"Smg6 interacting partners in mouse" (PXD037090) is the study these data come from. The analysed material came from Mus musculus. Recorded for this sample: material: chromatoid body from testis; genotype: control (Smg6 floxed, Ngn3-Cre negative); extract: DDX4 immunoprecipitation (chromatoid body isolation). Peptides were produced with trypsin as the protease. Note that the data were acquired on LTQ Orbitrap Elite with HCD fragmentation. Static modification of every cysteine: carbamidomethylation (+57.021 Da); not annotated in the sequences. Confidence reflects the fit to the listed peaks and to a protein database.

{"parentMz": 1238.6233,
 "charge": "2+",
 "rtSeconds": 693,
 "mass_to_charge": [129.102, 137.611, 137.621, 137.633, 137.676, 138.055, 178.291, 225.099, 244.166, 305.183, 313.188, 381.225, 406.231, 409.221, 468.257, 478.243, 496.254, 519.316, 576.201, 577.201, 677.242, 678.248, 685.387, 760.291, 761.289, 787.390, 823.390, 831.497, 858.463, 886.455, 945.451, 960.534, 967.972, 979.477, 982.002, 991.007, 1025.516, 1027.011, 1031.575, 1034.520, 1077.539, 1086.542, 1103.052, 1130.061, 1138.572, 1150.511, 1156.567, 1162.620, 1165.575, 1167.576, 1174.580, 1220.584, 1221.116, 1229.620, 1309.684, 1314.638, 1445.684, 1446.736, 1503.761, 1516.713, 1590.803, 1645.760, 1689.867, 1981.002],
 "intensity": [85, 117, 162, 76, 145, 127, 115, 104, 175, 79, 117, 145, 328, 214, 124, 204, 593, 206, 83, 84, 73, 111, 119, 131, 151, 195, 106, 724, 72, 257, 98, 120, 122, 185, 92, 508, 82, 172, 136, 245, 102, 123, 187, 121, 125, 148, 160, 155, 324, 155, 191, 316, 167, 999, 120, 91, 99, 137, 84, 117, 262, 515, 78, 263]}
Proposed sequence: LSAHSPGHVSGHFMAEPSKITSAK
Reliability: firm, 99%
Mods: none; Chemical formula: C108H170N32O33S; Mass error: -0.3 ppm; Cleavages seen: 18 of 23; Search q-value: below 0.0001; From protein: Tudor domain-containing protein 6 (Tdrd6, P61407); Residues: 685-708; Neutral mass: 2475.232 Da; Residues whose order the peaks leave open: L1-S2, P6-H8, P17-K19
Peak labels:
  1229.620 parent-H2O++
  831.497 y8
  496.254 b5
  1645.760 b16
  991.007 y19++
  406.231 y4
  1165.575 b23++
  1981.002 y19
  1590.803 y15
  886.455 b9
  1034.520 y20++
  409.221 b4
  519.316 y5
  478.243 b5-H2O
  787.390 b8
  1103.052 y21++
  979.477 b19++
  244.166 a3
  1027.011 b20-H2O++
  1156.567 b23-H2O++
  1162.620 y11
  1167.576 b12
  381.225 a4
  1446.736 y13
  1031.575 y10
  1138.572 y22++
  468.257 a5
  1086.542 b21++
  1130.061 b22++
  1309.684 y12
  960.534 y9
  1516.713 b15
  313.188 int PSK
  823.390 b16++
  225.099 int HS
  1077.539 b21-H2O++
  1445.684 b14
  982.002 y19-H2O++
  1314.638 b13
  129.102 y1-H2O
  1503.761 y14
  1025.516 y20-H2O++
  305.183 y3
  1689.867 y16
  858.463 a9